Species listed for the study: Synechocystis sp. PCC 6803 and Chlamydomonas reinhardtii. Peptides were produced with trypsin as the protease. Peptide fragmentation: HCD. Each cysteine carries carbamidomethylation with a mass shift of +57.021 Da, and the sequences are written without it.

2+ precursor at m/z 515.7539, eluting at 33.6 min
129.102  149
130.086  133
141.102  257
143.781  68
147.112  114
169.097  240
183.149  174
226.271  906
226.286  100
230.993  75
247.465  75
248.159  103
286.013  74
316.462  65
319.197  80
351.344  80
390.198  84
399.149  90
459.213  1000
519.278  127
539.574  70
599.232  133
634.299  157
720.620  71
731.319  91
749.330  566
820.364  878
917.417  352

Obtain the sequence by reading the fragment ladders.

Converting the precursor at m/z 515.7539 (2+) to neutral mass gives 1029.493 Da.

Here is the y series, read from the C-terminus and starting from water plus a proton (19.018):
y1 147.112: +128.094 = K
y2 248.159: +101.047 = T
y3 319.197: +71.038 = A
y5 519.278: +200.081 = a gap that could be A + E
y6 634.299: +115.021 = D
y7 749.330: +115.031 = D
y8 820.364: +71.034 = A
y9 917.417: +97.053 = P
Last y ion to whole peptide (MH+): 113.08 = L/I

Sequence with mass gaps: LPADD[200.081 Da]ATK. Any L could be I.

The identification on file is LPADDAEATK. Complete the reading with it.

AE accounts for the 200.081 gap (calc. 200.080).
Total: 1029.498 Da calculated, 1029.493 Da from the precursor.

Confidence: 0.99
Ions assigned:
y1-H2O 129.102
y1-NH3 130.086
internal PA-CO 141.102
y1 147.112
internal PA 169.097
a2 183.149
y2 248.159
y3 319.197
internal PADD 399.149
y9^2 459.213
y5 519.278
internal PADDAE 599.232
y6 634.299
y7-H2O 731.319
y7 749.330
y8 820.364
y9 917.417